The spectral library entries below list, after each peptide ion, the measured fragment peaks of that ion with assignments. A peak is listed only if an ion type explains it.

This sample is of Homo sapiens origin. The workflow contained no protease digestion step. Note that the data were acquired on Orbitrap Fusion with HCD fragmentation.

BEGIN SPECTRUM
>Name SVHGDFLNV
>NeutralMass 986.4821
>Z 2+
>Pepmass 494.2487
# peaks
(86.10,100) = Imm-L/I
(87.06,9) = Imm-N
(110.07,33) = Imm-H
(118.09,14) = y1
(120.08,8) = Imm-F
(215.10,5) = y2-NH3
(232.13,12) = y2
(310.11,10) = int HGD
(324.17,7) = b3
(427.20,6) = b8-NH3^2
(435.71,9) = b8^2
(496.22,9) = b5
(643.28,20) = b6
(756.37,19) = b7
(870.41,17) = b8
END SPECTRUM
Assignment confidence: 0.99